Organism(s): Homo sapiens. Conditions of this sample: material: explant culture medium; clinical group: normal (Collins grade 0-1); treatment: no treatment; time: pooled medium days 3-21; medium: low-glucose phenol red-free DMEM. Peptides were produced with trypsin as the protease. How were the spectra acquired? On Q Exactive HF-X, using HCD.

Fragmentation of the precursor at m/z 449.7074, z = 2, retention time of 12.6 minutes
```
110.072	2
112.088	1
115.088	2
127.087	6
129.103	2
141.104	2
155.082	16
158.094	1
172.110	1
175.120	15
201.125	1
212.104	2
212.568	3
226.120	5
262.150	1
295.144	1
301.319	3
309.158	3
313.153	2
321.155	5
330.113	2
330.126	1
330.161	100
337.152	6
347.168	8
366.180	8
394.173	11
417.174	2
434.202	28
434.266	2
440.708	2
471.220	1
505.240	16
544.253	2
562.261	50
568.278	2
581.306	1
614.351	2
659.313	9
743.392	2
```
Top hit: (pyro)-QGAPGASGDR (99%)
Modified residues: cyclisation to pyroglutamate on the N-terminus
Elemental formula: C35H55N13O15
Theoretical neutral mass: 897.3941 Da
Cleavages seen: 6 of 9
Observed mass: 897.400 Da
Fragment annotation: 112.088: imm(R-NH3) | 127.087: int. PG-CO | 155.082: int. PG | 158.094: y1-NH3 | 175.120: y1 | 212.104: a3 | 226.120: int. GAP | 309.158: a4 | 313.153: int. PGAS | 321.155: y7-H2O²⁺ | 330.161: y7²⁺ | 337.152: b4 | 347.168: y3 | 366.180: a5 | 394.173: b5 | 417.174: y4-NH3 | 434.202: y4 | 505.240: y5 | 544.253: y6-H2O | 562.261: y6 | 659.313: y7